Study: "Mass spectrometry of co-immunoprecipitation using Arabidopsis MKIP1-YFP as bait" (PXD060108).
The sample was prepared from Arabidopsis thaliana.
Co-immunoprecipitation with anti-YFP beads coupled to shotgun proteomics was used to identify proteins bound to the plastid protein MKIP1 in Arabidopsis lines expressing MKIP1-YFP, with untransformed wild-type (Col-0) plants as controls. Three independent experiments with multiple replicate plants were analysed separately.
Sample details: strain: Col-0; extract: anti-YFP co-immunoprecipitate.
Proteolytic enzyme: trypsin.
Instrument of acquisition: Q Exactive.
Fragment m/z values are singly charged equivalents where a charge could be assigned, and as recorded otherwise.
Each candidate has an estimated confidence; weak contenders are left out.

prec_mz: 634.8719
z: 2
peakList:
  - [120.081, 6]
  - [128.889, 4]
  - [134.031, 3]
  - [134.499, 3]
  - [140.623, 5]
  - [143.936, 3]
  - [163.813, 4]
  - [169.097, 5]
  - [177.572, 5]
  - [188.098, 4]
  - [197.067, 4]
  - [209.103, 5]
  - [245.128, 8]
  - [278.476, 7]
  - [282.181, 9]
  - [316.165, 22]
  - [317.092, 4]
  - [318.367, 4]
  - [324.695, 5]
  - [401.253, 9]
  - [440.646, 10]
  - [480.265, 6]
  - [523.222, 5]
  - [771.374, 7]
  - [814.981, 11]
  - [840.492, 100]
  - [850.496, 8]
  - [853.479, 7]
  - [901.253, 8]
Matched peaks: 840.492 y7; 245.128 b2 +FP; 316.165 b3 +A; 853.479 b8; 169.097 int(PA); 282.181 int(PAL); 120.081 Imm-F
Likeliest peptide: FPALPVVELQR (probable, 90%)
Explained intensity: 56%
Backbone bonds with an ion: 4 of 10
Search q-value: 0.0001
Measured neutral mass: 1267.729 Da
Order not shown by the fragments: F1-P2, P5-E8, L9-R11